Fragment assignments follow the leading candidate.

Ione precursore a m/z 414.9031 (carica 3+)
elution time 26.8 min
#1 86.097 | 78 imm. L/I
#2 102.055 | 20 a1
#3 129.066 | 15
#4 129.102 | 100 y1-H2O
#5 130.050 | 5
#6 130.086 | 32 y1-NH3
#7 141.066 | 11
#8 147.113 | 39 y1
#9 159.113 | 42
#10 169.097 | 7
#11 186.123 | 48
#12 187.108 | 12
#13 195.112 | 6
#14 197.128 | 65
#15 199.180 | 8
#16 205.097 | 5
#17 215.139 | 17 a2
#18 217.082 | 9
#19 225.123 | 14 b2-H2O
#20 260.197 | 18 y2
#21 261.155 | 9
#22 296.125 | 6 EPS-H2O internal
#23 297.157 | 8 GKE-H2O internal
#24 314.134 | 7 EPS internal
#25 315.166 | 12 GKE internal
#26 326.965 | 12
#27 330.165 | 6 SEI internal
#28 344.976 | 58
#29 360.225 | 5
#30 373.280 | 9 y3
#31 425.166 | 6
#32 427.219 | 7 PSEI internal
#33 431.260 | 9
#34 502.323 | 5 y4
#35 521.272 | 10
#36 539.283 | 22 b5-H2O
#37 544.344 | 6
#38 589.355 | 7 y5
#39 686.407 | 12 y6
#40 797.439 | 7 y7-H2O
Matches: {"ELGKEPSEIIK": 0.99}
Mods: none; Formula: C55H95N13O19; Calculated monoisotopic mass: 1241.6867 Da; Error: +0.6 ppm; Explained intensity: 55%; Bond coverage: 6 of 10

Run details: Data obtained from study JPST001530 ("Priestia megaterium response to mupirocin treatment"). Sample source (organism): Priestia megaterium NBRC 15308 = ATCC 14581. Sample conditions: strain: NBRC 15308 (ATCC 14581). The sample was digested using trypsin. The data come from Q Exactive.